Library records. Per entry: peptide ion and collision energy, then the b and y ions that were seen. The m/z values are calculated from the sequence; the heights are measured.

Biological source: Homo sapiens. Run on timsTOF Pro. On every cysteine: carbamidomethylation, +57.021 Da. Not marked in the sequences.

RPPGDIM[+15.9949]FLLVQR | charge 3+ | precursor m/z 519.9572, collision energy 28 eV
1) 254.1611:172 <b2>
2) 303.1775:189 <y2>
3) 318.6768:195 <b6²⁺>
4) 392.1945:308 <b7²⁺>
5) 402.2459:308 <y3>
6) 465.7287:338 <b8²⁺>
7) 515.3300:586 <y4>
8) 522.2708:209 <b9²⁺>
9) 523.2623:821 <b5>
10) 575.8181:271 <y9²⁺>
11) 628.4141:424 <y5>
12) 636.3464:1000 <b6>
13) 775.4825:593 <y6>
14) 783.3818:179 <b7>
15) 922.5179:106 <y7>
16) 930.4502:146 <b8>
17) 1043.5343:113 <b9>

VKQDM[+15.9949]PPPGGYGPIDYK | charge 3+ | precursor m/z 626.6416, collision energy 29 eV
1) 356.2292:929 <b3>
2) 358.1758:1000 <b6²⁺>
3) 425.2031:260 <y3>
4) 428.2160:402 <y7²⁺>
5) 471.2562:567 <b4>
6) 533.7639:449 <y10²⁺>
7) 618.2916:472 <b5>
8) 630.8166:110 <y12²⁺>
9) 635.3399:291 <y5>
10) 692.3614:339 <y6>
11) 715.3444:378 <b6>
12) 812.3971:362 <b7>
13) 889.9246:575 <y16²⁺>
14) 1023.4928:378 <b10>
15) 1066.5204:236 <y10>

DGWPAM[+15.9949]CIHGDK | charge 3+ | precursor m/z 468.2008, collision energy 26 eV
1) 262.1397:455 <y2>
2) 319.1612:859 <y3>
3) 365.1711:165 <y6²⁺>
4) 438.6888:587 <y7²⁺>
5) 456.2201:942 <y4>
6) 474.2073:446 <y8²⁺>
7) 522.7337:1000 <y9²⁺>
8) 569.3042:446 <y5>
9) 644.2841:223 <y11²⁺>
10) 729.3348:231 <y6>
11) 834.2909:735 <b7>
12) 876.3702:388 <y7>
13) 947.3750:430 <b8>
14) 947.4073:463 <y8>

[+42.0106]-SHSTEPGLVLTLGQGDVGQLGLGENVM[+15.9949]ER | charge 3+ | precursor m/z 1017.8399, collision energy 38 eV
1) 304.1616:367 <y2>
2) 426.1983:1000 <b8²⁺>
3) 451.1969:500 <y3>
4) 455.1885:414 <b4>
5) 475.7325:438 <b9²⁺>
6) 510.7426:617 <y9²⁺>
7) 532.2745:86 <b10²⁺>
8) 550.2654:352 <y4>
9) 567.2846:258 <y10²⁺>
10) 582.7984:492 <b11²⁺>
11) 584.2311:992 <b5>
12) 631.3139:438 <y11²⁺>
13) 659.8246:453 <y12²⁺>
14) 664.3083:688 <y5>
15) 667.8512:656 <b13²⁺>
16) 709.3588:516 <y13²⁺>
17) 731.8804:453 <b14²⁺>
18) 738.3053:523 <b7>
19) 760.3912:266 <b15²⁺>
20) 766.8723:312 <y14²⁺>
21) 793.3509:797 <y6>
22) 795.3831:508 <y15²⁺>
23) 817.9047:477 <b16²⁺>
24) 850.3723:672 <y7>
25) 851.3893:86 <b8>
26) 859.4124:289 <y16²⁺>
27) 867.4388:477 <b17²⁺>
28) 887.9230:727 <y17²⁺>
29) 944.4651:633 <y18²⁺>
30) 950.4578:445 <b9>
31) 959.9789:328 <b19²⁺>
32) 963.4564:180 <y8>
33) 994.9890:375 <y19²⁺>
34) 1016.5209:500 <b20²⁺>
35) 1020.4778:375 <y9>
36) 1045.0316:117 <b21²⁺>
37) 1051.5310:578 <y20²⁺>
38) 1063.5419:414 <b10>
39) 1101.5737:398 <b22²⁺>
40) 1130.0845:586 <b23²⁺>
41) 1133.5619:78 <y10>
42) 1164.5895:578 <b11>
43) 1186.1179:688 <y23²⁺>
44) 1194.6057:438 <b24²⁺>
45) 1234.6443:391 <y24²⁺>
46) 1251.6272:391 <b25²⁺>
47) 1261.6205:422 <y11>
48) 1277.6736:180 <b12>
49) 1318.6420:367 <y12>
50) 1334.6951:289 <b13>
51) 1374.6791:414 <b27²⁺>
52) 1417.7104:203 <y13>
53) 1462.7537:336 <b14>
54) 1519.7751:352 <b15>
55) 1634.8020:78 <b16>

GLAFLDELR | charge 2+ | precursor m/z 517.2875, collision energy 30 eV
1) 242.1499:353 <b3>
2) 288.2030:154 <y2>
3) 389.2183:162 <b4>
4) 417.2456:417 <y3>
5) 532.2725:865 <y4>
6) 645.3566:1000 <y5>
7) 792.4250:940 <y6>
8) 863.4622:974 <y7>

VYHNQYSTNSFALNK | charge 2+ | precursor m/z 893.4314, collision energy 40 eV
1) 261.1557:1000 <y2>
2) 263.1390:351 <b2>
3) 374.2398:562 <y3>
4) 400.1979:620 <b3>
5) 445.2769:505 <y4>
6) 514.2408:414 <b4>
7) 592.3453:212 <y5>
8) 642.2994:365 <b5>
9) 679.3774:245 <y6>
10) 793.4203:471 <y7>
11) 805.3628:269 <b6>
12) 892.3948:106 <b7>
13) 894.4680:298 <y8>
14) 981.5000:394 <y9>
15) 993.4424:312 <b8>
16) 1107.4854:197 <b9>
17) 1144.5634:115 <y10>
18) 1194.5175:183 <b10>
19) 1272.6219:130 <y11>
20) 1341.5858:48 <b11>
21) 1386.6648:115 <y12>
22) 1412.6229:67 <b12>

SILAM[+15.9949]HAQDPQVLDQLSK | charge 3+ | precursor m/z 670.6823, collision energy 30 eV
1) 314.2074:266 <b3>
2) 352.2029:250 <y6²⁺>
3) 475.2875:177 <y4>
4) 492.2344:597 <b9²⁺>
5) 514.2928:1000 <y9²⁺>
6) 571.8062:492 <y10²⁺>
7) 590.3144:444 <y5>
8) 703.3985:347 <y6>
9) 739.8835:573 <y13²⁺>
10) 740.3760:387 <b7>
11) 802.4669:403 <y7>
12) 813.4012:943 <y14²⁺>
13) 848.9198:766 <y15²⁺>
14) 868.4346:403 <b8>
15) 905.4618:492 <y16²⁺>
16) 930.5255:250 <y8>
17) 983.4615:419 <b9>
18) 1027.5782:444 <y9>
19) 1208.5729:113 <b11>